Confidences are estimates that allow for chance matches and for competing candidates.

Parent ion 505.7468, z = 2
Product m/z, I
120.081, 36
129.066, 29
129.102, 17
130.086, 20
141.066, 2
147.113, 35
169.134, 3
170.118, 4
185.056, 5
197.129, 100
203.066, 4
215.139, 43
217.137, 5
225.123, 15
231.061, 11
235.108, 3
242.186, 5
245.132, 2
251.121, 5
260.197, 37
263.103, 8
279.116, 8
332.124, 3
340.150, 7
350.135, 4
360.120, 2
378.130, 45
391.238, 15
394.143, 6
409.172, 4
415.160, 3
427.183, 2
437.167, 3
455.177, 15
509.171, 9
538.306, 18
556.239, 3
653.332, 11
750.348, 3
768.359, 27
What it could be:
- EIDDFMLK (confidence 0.99)
Molecular formula: C45H71N9O15S | Bonds covered: 6 of 7 | Order not shown by the fragments: E1-I2
Peak assignments: 147.113 is y1 +K, 260.197 is y2 +L, 391.238 is y3 +M, 538.306 is y4 +F, 653.332 is y5 +D, 768.359 is y6 +D, 129.102 is y1-H2O, 130.086 is y1-NH3, 242.186 is y2-H2O, 750.348 is y6-H2O, 225.123 is b2-H2O, 340.150 is b3-H2O, 455.177 is b4-H2O, 215.139 is a2, 203.066 is int DD-CO, 217.137 is int ML-CO, 231.061 is int DD, 235.108 is int DF-CO, 245.132 is int ML, 251.121 is int FM-CO, 263.103 is int DF, 279.116 is int FM, 378.130 is int DDF, 394.143 is int DFM, 509.171 is int DDFM, 120.081 is immonium F

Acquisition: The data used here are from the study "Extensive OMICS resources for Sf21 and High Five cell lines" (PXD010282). The study's record names Spodoptera frugiperda and Trichoplusia ni. Sample conditions: strain: Sf21; material: cells; extract: tryptic peptides, high pH reversed-phase prefractionated; method: MaxQuant Andromeda peak list, HCD FTMS. For digestion, trypsin was used. Processing: isotope clusters collapsed and converted to charge 1; other peaks left as measured.